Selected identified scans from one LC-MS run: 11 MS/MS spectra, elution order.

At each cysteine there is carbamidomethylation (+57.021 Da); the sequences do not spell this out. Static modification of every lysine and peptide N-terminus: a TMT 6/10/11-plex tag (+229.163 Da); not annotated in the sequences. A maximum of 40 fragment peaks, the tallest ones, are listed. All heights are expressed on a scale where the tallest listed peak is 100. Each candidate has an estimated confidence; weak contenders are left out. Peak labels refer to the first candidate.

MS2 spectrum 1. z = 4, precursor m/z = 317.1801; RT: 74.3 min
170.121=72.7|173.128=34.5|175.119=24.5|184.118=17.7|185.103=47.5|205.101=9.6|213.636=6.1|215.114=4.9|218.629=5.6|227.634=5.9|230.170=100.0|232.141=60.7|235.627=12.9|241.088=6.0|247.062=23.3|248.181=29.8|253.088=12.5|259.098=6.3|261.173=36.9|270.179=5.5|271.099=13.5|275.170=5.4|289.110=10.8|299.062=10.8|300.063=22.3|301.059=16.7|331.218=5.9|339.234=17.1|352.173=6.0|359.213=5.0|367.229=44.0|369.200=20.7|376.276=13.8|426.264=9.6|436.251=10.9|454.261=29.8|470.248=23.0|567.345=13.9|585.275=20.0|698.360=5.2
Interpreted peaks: [(175.119, "y_1+"), (232.141, "y_2+"), (369.200, "y_3+"), (185.103, "y_3++"), (470.248, "y_4+"), (235.627, "y_4++"), (585.275, "y_5+"), (698.360, "y_6+"), (367.229, "b_1+"), (184.118, "b_1++"), (454.261, "b_2+"), (227.634, "b_2++"), (567.345, "b_3+"), (215.114, "y_2-NH3+"), (352.173, "y_3-NH3+"), (436.251, "b_2-H2O+"), (218.629, "b_2-H2O++"), (275.170, "b_3-H2O++"), (339.234, "a_1+"), (426.264, "a_2+"), (230.170, "cleaved tag")]
Peptide: HSILDTHGR at M+1
ID confidence: 99%
Modifications: only the fixed ones; Elemental formula: C51[13C]4H90N17[15N]O16; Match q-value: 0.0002; Precursor neutral mass: 1264.691 Da (M+1 peak)

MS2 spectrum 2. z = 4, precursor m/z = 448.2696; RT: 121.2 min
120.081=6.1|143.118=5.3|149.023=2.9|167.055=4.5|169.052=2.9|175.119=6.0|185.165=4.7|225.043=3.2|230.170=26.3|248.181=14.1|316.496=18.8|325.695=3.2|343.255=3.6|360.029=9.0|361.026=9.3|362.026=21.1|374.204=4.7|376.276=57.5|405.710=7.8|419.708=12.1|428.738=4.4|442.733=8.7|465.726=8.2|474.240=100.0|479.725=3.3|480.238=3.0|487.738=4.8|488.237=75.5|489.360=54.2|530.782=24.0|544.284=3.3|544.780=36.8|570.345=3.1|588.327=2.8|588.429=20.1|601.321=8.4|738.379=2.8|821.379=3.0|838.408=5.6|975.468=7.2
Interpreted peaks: [(376.276, "y_1+"), (489.360, "y_2+"), (588.429, "y_3+"), (838.408, "b_4+"), (419.708, "b_4++"), (975.468, "b_5+"), (488.237, "b_5++"), (544.780, "b_6++"), (601.321, "b_7++"), (821.379, "b_4-NH3+"), (479.725, "b_5-NH3++"), (230.170, "cleaved tag")]
Peptide: YRECHLLVLK at M+1
ID confidence: 99%
Modifications: only the fixed ones; Elemental formula: C76[13C]8H139N19[15N]2O19S; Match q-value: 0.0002; Precursor neutral mass: 1789.049 Da (M+1 peak)

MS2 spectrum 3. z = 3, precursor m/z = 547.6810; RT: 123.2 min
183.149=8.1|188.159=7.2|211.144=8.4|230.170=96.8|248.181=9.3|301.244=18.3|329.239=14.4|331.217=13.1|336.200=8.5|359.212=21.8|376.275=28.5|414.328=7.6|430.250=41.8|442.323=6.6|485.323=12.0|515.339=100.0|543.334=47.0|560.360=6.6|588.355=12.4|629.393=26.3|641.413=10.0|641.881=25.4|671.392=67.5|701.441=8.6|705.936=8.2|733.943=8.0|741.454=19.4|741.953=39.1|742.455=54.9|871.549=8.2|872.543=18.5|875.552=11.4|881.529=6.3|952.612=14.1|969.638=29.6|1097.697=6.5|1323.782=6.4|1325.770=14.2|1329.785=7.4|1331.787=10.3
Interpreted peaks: [(376.275, "y_1+"), (969.638, "y_6+"), (485.323, "y_6++"), (1097.697, "y_7+"), (641.413, "y_9++"), (359.212, "b_1+"), (430.250, "b_2+"), (543.334, "b_3+"), (671.392, "b_4+"), (881.529, "b_6+"), (629.393, "y_3-NH3+"), (952.612, "y_6-NH3+"), (331.217, "a_1+"), (515.339, "a_3+"), (183.149, "int PL-CO"), (211.144, "int PL"), (230.170, "cleaved tag")]
Peptide: EALQPLINRK at M+1
ID confidence: 99%
Modifications: only the fixed ones; Elemental formula: C68[13C]8H132N18[15N]2O19; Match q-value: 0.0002; Precursor neutral mass: 1640.021 Da (M+1 peak)

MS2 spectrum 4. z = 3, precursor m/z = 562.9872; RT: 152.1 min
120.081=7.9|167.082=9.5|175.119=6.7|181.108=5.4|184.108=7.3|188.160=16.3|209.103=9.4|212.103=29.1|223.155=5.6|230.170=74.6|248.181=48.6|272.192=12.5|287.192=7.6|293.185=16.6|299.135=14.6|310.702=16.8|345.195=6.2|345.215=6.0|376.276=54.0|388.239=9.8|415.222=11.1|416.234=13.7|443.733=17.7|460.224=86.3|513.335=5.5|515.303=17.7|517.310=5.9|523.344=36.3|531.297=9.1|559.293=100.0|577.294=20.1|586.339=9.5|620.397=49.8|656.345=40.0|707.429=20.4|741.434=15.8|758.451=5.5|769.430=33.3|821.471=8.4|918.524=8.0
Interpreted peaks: [(376.276, "y_1+"), (523.344, "y_2+"), (620.397, "y_3+"), (310.702, "y_3++"), (707.429, "y_4+"), (821.471, "y_5+"), (918.524, "y_6+"), (345.195, "b_1+"), (460.224, "b_2+"), (559.293, "b_3+"), (656.345, "b_4+"), (769.430, "b_5+"), (345.215, "y_4-H2O++"), (531.297, "a_3+"), (741.434, "a_5+"), (184.108, "int PN-CO"), (212.103, "int PN"), (299.135, "int PNS"), (120.081, "immonium F"), (230.170, "cleaved tag")]
Peptide: DDVPIPNSPFK
ID confidence: 99%
Modifications: only the fixed ones; Elemental formula: C72[13C]8H125N15[15N]2O22; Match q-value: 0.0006; Precursor neutral mass: 1685.940 Da; Termini: one end was not made by the enzyme

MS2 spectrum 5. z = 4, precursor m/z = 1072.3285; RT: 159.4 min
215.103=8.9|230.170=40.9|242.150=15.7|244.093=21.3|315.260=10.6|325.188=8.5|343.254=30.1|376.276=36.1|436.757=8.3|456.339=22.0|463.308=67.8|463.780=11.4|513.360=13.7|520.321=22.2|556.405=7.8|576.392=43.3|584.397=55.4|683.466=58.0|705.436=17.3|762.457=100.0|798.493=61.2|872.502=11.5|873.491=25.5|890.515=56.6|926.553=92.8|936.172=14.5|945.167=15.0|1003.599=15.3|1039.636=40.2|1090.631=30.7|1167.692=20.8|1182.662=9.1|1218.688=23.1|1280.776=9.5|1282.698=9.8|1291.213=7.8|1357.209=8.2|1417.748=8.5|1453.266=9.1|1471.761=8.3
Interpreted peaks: [(376.276, "y_1+"), (463.308, "y_2+"), (576.392, "y_3+"), (705.436, "y_4+"), (762.457, "y_5+"), (890.515, "y_6+"), (1003.599, "y_7+"), (1090.631, "y_8+"), (1218.688, "y_9+"), (343.254, "b_1+"), (456.339, "b_2+"), (513.360, "b_3+"), (584.397, "b_4+"), (683.466, "b_5+"), (798.493, "b_6+"), (926.553, "b_7+"), (1039.636, "b_8+"), (1167.692, "b_9+"), (1280.776, "b_10+"), (1182.662, "b_19++"), (1282.698, "b_21++"), (872.502, "y_6-H2O+"), (873.491, "y_6-NH3+"), (436.757, "y_6-H2O++"), (315.260, "a_1+"), (556.405, "a_4+"), (215.103, "int VD"), (242.150, "int QI"), (244.093, "int DQ"), (230.170, "cleaved tag")]
Peptide: IIGAVDQIQLTQAQLEERQAEM(+15.99)EGAVQSIQGELSK at M+1
ID confidence: 99%
Modifications: oxidation on M22; Elemental formula: C177[13C]8H312N48[15N]2O63S; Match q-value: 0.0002; Precursor neutral mass: 4285.285 Da (M+1 peak)

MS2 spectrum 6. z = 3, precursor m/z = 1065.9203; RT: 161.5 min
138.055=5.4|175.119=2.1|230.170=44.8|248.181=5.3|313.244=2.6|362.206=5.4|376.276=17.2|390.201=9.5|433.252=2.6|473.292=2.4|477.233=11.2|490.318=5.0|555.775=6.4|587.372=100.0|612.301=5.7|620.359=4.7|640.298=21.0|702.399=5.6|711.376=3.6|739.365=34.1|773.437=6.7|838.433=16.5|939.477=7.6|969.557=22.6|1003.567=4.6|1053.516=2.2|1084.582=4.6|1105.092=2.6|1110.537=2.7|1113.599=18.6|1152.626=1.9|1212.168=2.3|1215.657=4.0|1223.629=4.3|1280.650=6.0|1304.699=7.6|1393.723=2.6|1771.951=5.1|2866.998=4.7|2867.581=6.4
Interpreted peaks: [(376.276, "y_1+"), (490.318, "y_2+"), (587.372, "y_3+"), (702.399, "y_4+"), (773.437, "y_5+"), (969.557, "y_7+"), (1084.582, "y_8+"), (390.201, "b_1+"), (477.233, "b_2+"), (640.298, "b_3+"), (739.365, "b_4+"), (838.433, "b_5+"), (939.477, "b_6+"), (1053.516, "b_7+"), (1110.537, "b_8+"), (1223.629, "b_9+"), (1280.650, "b_10+"), (1393.723, "b_11+"), (1113.599, "b_16++"), (1304.699, "b_20++"), (473.292, "y_2-NH3+"), (1105.092, "b_16-NH3++"), (362.206, "a_1+"), (612.301, "a_3+"), (620.359, "int FKD"), (230.170, "cleaved tag")]
Peptide: CSYVVTNGLGINVFKDPVADPNK at M+1
ID confidence: 99%
Modifications: only the fixed ones; Elemental formula: C135[13C]12H235N32[15N]3O41S; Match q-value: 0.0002; Precursor neutral mass: 3194.739 Da (M+1 peak)

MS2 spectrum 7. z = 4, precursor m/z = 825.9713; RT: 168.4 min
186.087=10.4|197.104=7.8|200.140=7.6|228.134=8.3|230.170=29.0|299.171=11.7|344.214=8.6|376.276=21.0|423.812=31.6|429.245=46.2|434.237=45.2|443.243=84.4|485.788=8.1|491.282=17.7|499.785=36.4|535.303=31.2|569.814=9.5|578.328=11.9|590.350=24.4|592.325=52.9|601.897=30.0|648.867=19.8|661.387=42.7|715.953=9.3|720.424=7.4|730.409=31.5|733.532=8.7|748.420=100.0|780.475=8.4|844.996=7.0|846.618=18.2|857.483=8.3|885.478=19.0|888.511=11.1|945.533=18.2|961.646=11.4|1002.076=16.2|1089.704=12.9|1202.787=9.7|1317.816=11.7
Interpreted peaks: [(376.276, "y_1+"), (733.532, "y_2+"), (846.618, "y_3+"), (423.812, "y_3++"), (961.646, "y_4+"), (1089.704, "y_5+"), (1202.787, "y_6+"), (601.897, "y_6++"), (1317.816, "y_7+"), (715.953, "y_8++"), (780.475, "y_9++"), (844.996, "y_10++"), (888.511, "y_11++"), (945.533, "y_12++"), (1002.076, "y_13++"), (344.214, "b_1+"), (491.282, "b_2+"), (590.350, "b_3+"), (661.387, "b_4+"), (748.420, "b_5+"), (885.478, "b_6+"), (443.243, "b_6++"), (499.785, "b_7++"), (535.303, "b_8++"), (592.325, "b_9++"), (648.867, "b_10++"), (730.409, "b_5-H2O+"), (434.237, "b_6-H2O++"), (720.424, "a_5+"), (857.483, "a_6+"), (186.087, "int AN"), (200.140, "int NI-CO"), (228.134, "int NI"), (299.171, "int IAN"), (230.170, "cleaved tag")]
Peptide: NFVASHIANILNSEELDIQDLKK at M+2
ID confidence: 99%
Modifications: only the fixed ones; Elemental formula: C139[13C]12H247N34[15N]3O44; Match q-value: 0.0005; Precursor neutral mass: 3299.856 Da (M+2 peak)

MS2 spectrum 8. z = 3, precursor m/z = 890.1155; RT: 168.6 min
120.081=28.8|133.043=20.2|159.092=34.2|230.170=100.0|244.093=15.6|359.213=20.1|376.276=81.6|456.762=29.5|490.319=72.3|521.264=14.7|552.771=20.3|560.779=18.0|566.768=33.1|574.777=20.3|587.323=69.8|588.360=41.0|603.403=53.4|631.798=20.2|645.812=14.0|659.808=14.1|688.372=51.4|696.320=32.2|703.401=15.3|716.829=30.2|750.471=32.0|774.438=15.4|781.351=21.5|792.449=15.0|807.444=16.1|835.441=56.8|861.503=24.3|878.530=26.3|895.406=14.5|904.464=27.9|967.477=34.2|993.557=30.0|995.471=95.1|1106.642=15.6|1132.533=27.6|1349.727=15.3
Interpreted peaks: [(376.276, "y_1+"), (490.319, "y_2+"), (603.403, "y_3+"), (750.471, "y_4+"), (878.530, "y_5+"), (993.557, "y_6+"), (1106.642, "y_7+"), (1349.727, "y_9+"), (359.213, "b_1+"), (587.323, "b_3+"), (688.372, "b_4+"), (835.441, "b_5+"), (995.471, "b_6+"), (1132.533, "b_7+"), (566.768, "b_7++"), (659.808, "b_8++"), (716.829, "b_9++"), (781.351, "b_10++"), (895.406, "b_12++"), (861.503, "y_5-NH3+"), (807.444, "a_5+"), (967.477, "a_6+"), (244.093, "int NE"), (120.081, "immonium F"), (133.043, "immonium C(cam)"), (159.092, "immonium W"), (230.170, "cleaved tag")]
Peptide: ELDTFCHWNELDQFINK at M+1
ID confidence: 99%
Modifications: only the fixed ones; Elemental formula: C115[13C]8H181N27[15N]2O35S; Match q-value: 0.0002; Precursor neutral mass: 2667.325 Da (M+1 peak)

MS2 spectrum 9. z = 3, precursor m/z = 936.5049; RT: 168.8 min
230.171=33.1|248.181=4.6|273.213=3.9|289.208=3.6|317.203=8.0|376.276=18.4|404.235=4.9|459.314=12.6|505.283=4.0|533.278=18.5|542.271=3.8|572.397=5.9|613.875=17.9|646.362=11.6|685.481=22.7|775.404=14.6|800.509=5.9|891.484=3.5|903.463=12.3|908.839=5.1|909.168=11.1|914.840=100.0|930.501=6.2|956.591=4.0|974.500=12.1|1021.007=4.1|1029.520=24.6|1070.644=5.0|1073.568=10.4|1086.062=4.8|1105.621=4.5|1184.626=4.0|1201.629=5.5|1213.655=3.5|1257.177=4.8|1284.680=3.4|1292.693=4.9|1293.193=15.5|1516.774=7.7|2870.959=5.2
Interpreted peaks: [(376.276, "y_1+"), (317.203, "b_1+"), (404.235, "b_2+"), (533.278, "b_3+"), (646.362, "b_4+"), (775.404, "b_5+"), (903.463, "b_6+"), (974.500, "b_7+"), (1073.568, "b_8+"), (1201.629, "b_9+"), (1516.774, "b_12+"), (1029.520, "b_17++"), (1086.062, "b_18++"), (459.314, "y_2-CH4SO+"), (572.397, "y_3-CH4SO+"), (685.481, "y_4-CH4SO+"), (800.509, "y_5-CH4SO+"), (1070.644, "y_8-CH4SO+"), (1021.007, "b_17-NH3++"), (289.208, "a_1+"), (505.283, "a_3+"), (914.840, "prec-CH4SO+++"), (930.501, "prec-NH3+++"), (230.171, "cleaved tag")]
Peptide: SSEIEQAVQSLDRNGVDLLM(+15.99)K at M+1
ID confidence: 99%
Modifications: oxidation on M20; Elemental formula: C113[13C]8H206N30[15N]2O41S; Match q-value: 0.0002; Precursor neutral mass: 2806.493 Da (M+1 peak)

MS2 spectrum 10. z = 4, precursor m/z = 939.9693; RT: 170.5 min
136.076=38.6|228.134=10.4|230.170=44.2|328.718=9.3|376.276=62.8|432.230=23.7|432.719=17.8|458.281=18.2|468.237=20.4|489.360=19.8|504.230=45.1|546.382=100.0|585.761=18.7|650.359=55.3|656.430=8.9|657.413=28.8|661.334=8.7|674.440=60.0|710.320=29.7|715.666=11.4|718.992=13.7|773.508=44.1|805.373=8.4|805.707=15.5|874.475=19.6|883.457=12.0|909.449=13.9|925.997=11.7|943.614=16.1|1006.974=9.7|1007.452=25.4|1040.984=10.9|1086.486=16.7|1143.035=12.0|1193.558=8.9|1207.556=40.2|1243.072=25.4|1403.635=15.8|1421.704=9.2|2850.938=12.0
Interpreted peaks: [(376.276, "y_1+"), (489.360, "y_2+"), (546.382, "y_3+"), (674.440, "y_4+"), (773.508, "y_5+"), (943.614, "y_7+"), (432.230, "b_2+"), (710.320, "b_4+"), (656.430, "y_4-H2O+"), (657.413, "y_4-NH3+"), (1007.452, "b_7-CH4SO+"), (228.134, "int LN"), (136.076, "immonium Y"), (230.170, "cleaved tag")]
Peptide: SDYDM(+15.99)VDYLNELRESCLEAYTGIVQGLK at M+1
ID confidence: 85%
Modifications: oxidation on M5; Elemental formula: C158[13C]8H261N37[15N]2O55S2; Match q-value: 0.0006; Precursor neutral mass: 3755.848 Da (M+1 peak)

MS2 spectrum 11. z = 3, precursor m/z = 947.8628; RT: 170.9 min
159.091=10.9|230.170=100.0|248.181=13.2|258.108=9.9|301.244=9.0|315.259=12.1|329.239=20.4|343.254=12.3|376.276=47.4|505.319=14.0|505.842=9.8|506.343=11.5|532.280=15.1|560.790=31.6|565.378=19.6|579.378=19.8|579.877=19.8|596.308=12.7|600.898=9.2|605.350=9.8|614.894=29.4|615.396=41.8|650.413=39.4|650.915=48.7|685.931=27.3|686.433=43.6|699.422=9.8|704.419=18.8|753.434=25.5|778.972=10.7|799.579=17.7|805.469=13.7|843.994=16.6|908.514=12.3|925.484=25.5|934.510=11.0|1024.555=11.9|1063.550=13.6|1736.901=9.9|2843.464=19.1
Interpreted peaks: [(376.276, "y_1+"), (505.319, "y_2+"), (753.434, "y_4+"), (925.484, "y_6+"), (1024.555, "y_7+"), (329.239, "b_1+"), (799.579, "b_3+"), (505.842, "b_5++"), (579.378, "b_6++"), (614.894, "b_7++"), (650.413, "b_8++"), (685.931, "b_9++"), (778.972, "b_10++"), (301.244, "a_1+"), (159.091, "immonium W"), (230.170, "cleaved tag"), (506.343, "b_5++ iso1"), (579.877, "b_6++ iso1"), (615.396, "b_7++ iso1"), (650.915, "b_8++ iso1"), (686.433, "b_9++ iso1")]
Peptide: VLKPNFAAAWEEVGDTFEK at M+3
ID confidence: 99%
Modifications: only the fixed ones; Elemental formula: C124[13C]12H207N26[15N]3O36; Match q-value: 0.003; Precursor neutral mass: 2840.567 Da (M+3 peak)

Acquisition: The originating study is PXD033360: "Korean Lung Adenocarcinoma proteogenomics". The analysed material came from Homo sapiens. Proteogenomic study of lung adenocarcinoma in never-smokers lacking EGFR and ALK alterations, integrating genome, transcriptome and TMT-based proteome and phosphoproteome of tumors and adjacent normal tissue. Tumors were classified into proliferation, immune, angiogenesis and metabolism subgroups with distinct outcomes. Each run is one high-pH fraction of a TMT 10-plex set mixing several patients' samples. Sample conditions: material: lung tissue; clinical group: never-smoker lung adenocarcinoma without EGFR or ALK alteration; extract: tryptic peptides, high-pH reversed-phase fraction, global proteome; fraction: 16. The protease used was trypsin. How were the spectra acquired? On Q Exactive, using HCD.